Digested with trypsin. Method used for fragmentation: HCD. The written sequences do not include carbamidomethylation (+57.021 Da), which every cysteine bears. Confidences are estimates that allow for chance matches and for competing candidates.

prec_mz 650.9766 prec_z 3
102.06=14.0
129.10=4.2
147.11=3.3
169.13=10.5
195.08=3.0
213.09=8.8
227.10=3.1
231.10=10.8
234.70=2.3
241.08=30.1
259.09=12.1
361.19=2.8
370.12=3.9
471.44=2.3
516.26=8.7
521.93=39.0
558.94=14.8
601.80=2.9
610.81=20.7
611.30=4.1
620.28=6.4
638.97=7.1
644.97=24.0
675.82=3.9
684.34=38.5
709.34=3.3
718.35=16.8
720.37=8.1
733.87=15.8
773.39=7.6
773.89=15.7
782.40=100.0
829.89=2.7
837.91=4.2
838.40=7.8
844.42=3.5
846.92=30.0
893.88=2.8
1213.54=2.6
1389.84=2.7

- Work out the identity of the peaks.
  147.11 y1 +K, 720.37 y6, 610.81 y10++, 684.34 y11++ +F, 733.87 y12++ +V, 782.40 y13++ +P, 521.93 y13+++, 846.92 y14++ +E, 259.09 b2 +EE, 129.10 y1-H2O, 601.80 y10-H2O++, 675.82 y11-NH3++, 773.39 y13-H2O++, 773.89 y13-NH3++, 837.91 y14-H2O++, 241.08 b2-H2O, 370.12 b3-H2O, 1213.54 b10-H2O, 829.89 b14-NH3++, 102.06 a1, 231.10 a2, 644.97 precursor-H2O+++, 227.10 internal EP

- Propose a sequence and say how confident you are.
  {"EEEPVFTRQDSNRSEK": 0.99}